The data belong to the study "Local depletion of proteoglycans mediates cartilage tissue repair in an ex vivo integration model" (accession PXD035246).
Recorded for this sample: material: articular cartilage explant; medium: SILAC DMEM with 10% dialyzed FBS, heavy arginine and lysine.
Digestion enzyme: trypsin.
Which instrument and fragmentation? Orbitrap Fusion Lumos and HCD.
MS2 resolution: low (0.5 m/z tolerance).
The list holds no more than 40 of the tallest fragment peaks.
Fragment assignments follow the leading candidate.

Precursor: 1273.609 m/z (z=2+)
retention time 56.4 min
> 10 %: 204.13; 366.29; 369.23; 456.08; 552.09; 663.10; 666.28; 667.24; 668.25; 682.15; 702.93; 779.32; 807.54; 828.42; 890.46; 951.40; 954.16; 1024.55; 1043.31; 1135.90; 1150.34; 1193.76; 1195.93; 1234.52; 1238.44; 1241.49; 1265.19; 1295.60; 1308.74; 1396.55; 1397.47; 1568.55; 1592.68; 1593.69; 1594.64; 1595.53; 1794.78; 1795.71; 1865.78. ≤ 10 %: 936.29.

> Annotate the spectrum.
369.23: y3 | 456.08: y4 | 666.28: y6 | 779.32: y7 | 1295.60: y12 | 1396.55: y13 | 1592.68: y15 | 1794.78: y17 | 1865.78: y18 | 552.09: b5 | 954.16: b9 | 1150.34: b11 | 663.10: b6-H2O | 936.29: b9-H2O | 1238.44: y11 or y23^2+ | 667.24: y6 M+1 | 1397.47: y13 M+1 | 1593.69: y15 M+1 | 1795.71: y17 M+1

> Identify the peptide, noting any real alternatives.
AM[Oxidation]FGEEASDPVTGQETTLPLSPPR
Estimated confidence: 0.99

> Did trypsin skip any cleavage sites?
None were missed.

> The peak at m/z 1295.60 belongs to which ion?
m/z 1295.60 is labelled y12, which refers to the last 12 residues (GQETTLPLSPPR), charge 1+.

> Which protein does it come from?
Collagen alpha-1(XIV) chain (A0A480LFD9), residues 535 to 558; it is shared, with other genes numbering 31.

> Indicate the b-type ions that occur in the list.
b5, b9 and b11.